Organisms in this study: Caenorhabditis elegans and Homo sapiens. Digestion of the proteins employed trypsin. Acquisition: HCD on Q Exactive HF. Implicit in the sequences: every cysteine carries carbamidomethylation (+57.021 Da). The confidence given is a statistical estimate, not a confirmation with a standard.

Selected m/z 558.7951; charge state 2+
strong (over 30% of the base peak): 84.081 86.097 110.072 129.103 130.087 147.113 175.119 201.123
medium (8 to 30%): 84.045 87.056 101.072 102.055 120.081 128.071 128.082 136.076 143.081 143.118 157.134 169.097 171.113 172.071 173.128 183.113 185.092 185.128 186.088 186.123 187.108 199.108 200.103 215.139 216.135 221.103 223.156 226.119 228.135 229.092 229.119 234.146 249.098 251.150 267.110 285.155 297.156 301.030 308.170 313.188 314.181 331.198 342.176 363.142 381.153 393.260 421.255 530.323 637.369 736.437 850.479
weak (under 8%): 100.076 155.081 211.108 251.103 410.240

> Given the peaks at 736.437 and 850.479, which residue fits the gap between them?
The gap amounts to 114.042; the matching residue is asparagine (N) at residue mass 114.043.

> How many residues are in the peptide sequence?
9 residues in total.

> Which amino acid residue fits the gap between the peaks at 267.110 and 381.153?
The difference is 114.043, which corresponds to asparagine (N), residue mass 114.043.

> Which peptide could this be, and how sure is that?
EHNVSIYVR - 95%

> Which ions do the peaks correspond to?
| m/z | ion |
|---|---|
| 86.097 | Imm-L/I |
| 110.072 | Imm-H |
| 175.119 | y1 |
| 249.098 | b2-H2O |
| 850.479 | y7 |
| 267.110 | b2 |
| 102.055 | a1 |
| 136.076 | Imm-Y |
| 84.045 | Imm-E-H2O |
| 637.369 | y5 |
| 736.437 | y6 |
| 363.142 | b3-H2O |
| 87.056 | Imm-N |
| 381.153 | b3 |

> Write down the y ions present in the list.
y1, y5, y6 and y7.

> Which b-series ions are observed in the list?
b2 and b3.